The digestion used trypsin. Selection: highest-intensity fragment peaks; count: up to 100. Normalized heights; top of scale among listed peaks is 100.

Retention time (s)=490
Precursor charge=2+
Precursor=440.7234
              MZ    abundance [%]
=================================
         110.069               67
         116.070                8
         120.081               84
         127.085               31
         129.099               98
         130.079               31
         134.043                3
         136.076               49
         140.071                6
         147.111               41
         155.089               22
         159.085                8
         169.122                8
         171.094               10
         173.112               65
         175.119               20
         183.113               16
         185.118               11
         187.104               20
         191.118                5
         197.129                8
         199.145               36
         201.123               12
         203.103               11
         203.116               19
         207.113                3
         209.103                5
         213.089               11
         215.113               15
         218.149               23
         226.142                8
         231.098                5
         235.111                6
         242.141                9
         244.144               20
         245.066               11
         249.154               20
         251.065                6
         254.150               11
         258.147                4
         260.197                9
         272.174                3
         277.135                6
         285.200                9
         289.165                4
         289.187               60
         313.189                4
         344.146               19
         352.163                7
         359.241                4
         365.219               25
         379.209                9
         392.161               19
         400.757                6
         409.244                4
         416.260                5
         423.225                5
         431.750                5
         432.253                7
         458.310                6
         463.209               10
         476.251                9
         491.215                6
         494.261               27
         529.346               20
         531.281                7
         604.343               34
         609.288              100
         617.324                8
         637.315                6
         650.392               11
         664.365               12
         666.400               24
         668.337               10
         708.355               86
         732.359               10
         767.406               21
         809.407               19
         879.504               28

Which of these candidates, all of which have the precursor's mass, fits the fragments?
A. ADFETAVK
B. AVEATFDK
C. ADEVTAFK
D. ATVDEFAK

D, that is, ATVDEFAK.

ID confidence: 99%
Assignments:
ion	m/z
immonium F	120.08
y_1	147.11
y_2-NH3	201.12
y_2	218.15
b_3-H2O	254.15
int. VDE	344.15
y_3	365.22
y_4-H2O	476.25
int. VDEF	491.22
y_4	494.26
y_5	609.29
y_6	708.36
y_7	809.41